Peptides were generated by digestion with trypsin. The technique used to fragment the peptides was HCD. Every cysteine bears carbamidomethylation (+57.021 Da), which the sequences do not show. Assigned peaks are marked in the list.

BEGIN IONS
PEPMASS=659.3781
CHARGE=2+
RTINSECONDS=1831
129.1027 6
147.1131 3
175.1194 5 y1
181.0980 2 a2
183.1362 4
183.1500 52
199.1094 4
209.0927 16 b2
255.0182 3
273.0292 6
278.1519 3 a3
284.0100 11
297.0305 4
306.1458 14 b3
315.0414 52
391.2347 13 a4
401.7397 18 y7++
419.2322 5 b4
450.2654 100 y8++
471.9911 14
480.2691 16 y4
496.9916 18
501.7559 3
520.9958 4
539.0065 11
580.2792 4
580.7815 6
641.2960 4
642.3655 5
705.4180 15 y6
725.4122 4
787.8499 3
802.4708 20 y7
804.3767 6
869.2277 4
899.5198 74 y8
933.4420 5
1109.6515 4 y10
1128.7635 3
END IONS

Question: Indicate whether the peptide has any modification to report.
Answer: Yes. On the peptide: cyclisation to pyroglutamate on the N-terminus.

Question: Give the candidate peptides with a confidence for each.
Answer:
* (-17.03)-QPPIPPPKPAHR [secure, 99%]

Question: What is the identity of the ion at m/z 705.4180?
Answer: The peak at m/z 705.4180 is assigned to y6, which represents the last 6 residues (PKPAHR), charge 1+.

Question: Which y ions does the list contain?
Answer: y1, y4, y6, y7, y8 and y10.

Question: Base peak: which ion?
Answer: m/z 450.2654 represents y8++, namely the last 8 residues (PPPKPAHR), charge 2+.